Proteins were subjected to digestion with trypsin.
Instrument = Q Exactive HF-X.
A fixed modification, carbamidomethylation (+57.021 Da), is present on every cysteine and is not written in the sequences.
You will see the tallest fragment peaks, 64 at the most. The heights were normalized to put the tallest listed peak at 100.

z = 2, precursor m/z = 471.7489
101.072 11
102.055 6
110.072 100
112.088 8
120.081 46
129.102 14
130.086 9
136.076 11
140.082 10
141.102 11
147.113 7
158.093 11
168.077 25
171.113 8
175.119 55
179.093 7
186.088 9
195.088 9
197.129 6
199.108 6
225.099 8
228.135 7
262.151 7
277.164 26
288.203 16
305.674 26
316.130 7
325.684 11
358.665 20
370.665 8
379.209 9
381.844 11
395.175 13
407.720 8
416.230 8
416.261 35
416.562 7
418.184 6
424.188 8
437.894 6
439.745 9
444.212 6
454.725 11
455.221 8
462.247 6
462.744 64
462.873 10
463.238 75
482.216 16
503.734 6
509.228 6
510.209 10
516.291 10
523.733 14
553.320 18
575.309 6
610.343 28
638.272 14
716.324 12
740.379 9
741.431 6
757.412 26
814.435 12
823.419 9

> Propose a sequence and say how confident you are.
QGFGHQIR
Confidence: almost certain
Close rivals: none in contention

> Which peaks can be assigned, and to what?
101.072	a1
110.072	Imm-H
112.088	Imm-R-NH3
120.081	Imm-F
158.093	a2
168.077	b2-H2O
175.119	y1
186.088	b2
195.088	GH internal
277.164	y4 2+
288.203	y2
305.674	y5 2+
316.130	b3-NH3
379.209	y6 2+
407.720	y7 2+
416.261	y3
462.744	prec-H2O 2+
463.238	prec-NH3 2+
509.228	b5-H2O
510.209	b5-NH3
553.320	y4
610.343	y5
638.272	b6-NH3
740.379	y6-NH3
757.412	y6
814.435	y7

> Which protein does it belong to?
Phospho-N-acetylmuramoyl-pentapeptide-transferase (mraY, P9WMW7, Mycobacterium tuberculosis), residues 29 to 36.